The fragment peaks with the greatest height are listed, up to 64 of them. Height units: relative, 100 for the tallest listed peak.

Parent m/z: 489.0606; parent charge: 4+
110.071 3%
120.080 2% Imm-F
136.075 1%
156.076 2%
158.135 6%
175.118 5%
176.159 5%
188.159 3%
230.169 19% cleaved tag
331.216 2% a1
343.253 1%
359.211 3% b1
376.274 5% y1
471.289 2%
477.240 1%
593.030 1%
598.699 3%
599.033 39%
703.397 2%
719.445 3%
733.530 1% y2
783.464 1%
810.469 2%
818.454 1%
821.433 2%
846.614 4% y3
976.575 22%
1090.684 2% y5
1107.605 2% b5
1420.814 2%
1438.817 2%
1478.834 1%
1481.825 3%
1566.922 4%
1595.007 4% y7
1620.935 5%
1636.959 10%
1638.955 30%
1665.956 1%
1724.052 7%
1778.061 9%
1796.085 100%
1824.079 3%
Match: [TMT6plex]-EFK[TMT6plex]DEIK[TMT6plex]K[TMT6plex] [high]
Mods: a TMT 6/10/11-plex tag on the N-terminus, a TMT 6/10/11-plex tag on K3, a TMT 6/10/11-plex tag on K7 and a TMT 6/10/11-plex tag on K8 | Theoretical neutral mass: 1952.2118 Da | Bonds covered: 5 of 7 | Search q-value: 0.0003 | Source protein: Macro domain-containing protein (NEMVEDRAFT_v1g201589, A7RST0) | Organism: Nematostella vectensis

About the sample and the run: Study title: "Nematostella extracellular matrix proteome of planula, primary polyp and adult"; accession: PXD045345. Organism(s): Nematostella vectensis. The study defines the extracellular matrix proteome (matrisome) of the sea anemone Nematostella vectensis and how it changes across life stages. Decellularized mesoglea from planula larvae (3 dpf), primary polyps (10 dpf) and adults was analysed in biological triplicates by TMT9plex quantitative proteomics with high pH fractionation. Experimental condition: material: decellularized mesoglea (extracellular matrix). The protease used was trypsin. Run on Q Exactive.